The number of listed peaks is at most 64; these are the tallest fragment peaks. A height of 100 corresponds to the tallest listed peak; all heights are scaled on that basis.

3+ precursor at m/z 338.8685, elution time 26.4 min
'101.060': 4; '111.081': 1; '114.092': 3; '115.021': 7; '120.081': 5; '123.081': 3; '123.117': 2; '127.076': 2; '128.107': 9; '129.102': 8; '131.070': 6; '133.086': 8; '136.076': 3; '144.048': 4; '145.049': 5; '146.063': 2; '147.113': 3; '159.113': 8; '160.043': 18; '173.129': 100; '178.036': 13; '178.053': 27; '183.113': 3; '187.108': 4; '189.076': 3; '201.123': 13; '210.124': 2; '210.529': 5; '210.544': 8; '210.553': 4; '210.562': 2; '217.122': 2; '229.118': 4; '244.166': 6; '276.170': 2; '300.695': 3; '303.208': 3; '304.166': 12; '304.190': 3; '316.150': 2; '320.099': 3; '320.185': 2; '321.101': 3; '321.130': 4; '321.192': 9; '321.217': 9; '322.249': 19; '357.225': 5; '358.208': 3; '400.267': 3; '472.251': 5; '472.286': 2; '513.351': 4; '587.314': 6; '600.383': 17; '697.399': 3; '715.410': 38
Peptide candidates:
1. VSIDSLRPK (99%)
PTMs: none; Chemical formula: C44H79N13O14; Error: -3.2 ppm; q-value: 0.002; From protein: VWFD domain-containing protein (BOX15_Mlig026350g1, A0A267GUZ7); Residues: 4884-4892; Protein's organism: Macrostomum lignano; Order taken from the database: V1-S2
Peak annotations:
129.102: y1-H2O+
147.113: y1+
159.113: a2+
187.108: b2+
244.166: y2+
300.695: y5++
358.208: y6++
400.267: y3+
513.351: y4+
600.383: y5+
697.399: y6-H2O+
715.410: y6+

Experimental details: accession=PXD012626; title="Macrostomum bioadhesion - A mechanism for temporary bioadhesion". The sample was taken from Macrostomum lignano. Recorded for this sample: strain: DV1; material: adhesive footprints. Protease: trypsin. Fragmentation was carried out by HCD, with Q Exactive as the instrument.